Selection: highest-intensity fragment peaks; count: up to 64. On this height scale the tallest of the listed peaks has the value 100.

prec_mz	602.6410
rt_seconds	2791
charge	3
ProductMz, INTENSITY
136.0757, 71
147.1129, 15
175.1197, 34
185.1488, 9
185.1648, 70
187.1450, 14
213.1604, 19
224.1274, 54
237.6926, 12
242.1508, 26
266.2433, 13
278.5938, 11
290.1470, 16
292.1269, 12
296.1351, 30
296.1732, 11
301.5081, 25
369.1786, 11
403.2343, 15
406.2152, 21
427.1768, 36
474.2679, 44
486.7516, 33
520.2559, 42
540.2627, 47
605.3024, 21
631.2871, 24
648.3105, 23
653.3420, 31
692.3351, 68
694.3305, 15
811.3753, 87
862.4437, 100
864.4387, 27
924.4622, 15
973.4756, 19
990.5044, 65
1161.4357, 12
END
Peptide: TGHMILQTLYQNC(cam)VK
Chance of being right: 99%
Mods: carbamidomethylation on C13
Calculated mass: 1804.8964 Da
Precursor mass error: +2.6 ppm
Matched intensity: 48%
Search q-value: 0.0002
Taxon: Streptomyces peucetius
Neutral mass: 1804.901 Da
Residues whose order the peaks leave open: T1-H3, Q7-T8, C13-V14
Peaks accounted for:
| m/z | ion |
|---|---|
| 147.1129 | y1 |
| 406.2152 | y3 |
| 520.2559 | y4 |
| 648.3105 | y5 |
| 811.3753 | y6 |
| 924.4622 | y7 |
| 296.1351 | b3 |
| 427.1768 | b4 |
| 540.2627 | b5 |
| 653.3420 | b6 |
| 631.2871 | y5-17 |
| 864.4387 | b8-18 |
| 692.3351 | b12-17^2 |
| 242.1508 | int(LQ) |
| 292.1269 | int(YQ) |
| 136.0757 | imm Y |

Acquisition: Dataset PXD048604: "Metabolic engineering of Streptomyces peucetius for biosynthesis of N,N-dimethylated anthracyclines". Sample species: Streptomyces peucetius subsp. caesius. Enzyme: trypsin. MS instrument: Q Exactive HF | fragmentation: HCD.